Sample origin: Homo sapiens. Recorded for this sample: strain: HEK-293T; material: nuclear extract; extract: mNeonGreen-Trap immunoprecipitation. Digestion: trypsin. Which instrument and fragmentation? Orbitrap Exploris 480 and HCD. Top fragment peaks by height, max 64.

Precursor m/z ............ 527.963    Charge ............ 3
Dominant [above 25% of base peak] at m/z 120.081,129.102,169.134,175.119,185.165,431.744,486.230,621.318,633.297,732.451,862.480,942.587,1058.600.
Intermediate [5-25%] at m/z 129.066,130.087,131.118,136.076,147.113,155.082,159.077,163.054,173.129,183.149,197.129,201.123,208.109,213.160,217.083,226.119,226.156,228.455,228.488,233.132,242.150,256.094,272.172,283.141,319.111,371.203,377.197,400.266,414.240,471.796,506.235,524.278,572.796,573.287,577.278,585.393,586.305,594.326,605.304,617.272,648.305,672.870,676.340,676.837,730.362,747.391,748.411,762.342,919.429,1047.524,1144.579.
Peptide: IQGPQPVPGEIKYR - 0.90
PTMs: none
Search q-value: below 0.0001
Taxon: Homo sapiens
Measured neutral mass: 1580.867 Da
Peak labels: y1 at 175.119, y7 at 862.480, y7(2+) at 431.744, y9 at 1058.600, b2 at 242.150, b5 at 524.278, Y immonium at 136.076
Likely co-fragmented peptide: RDVDFEGTDEPIFGKKPR (4+, m/z 527.27): y2 at 272.172, b3 at 371.203, y3 at 400.266, b4 at 486.230, b5 at 633.297, y6 at 732.451, b6 at 762.342, y8 at 942.587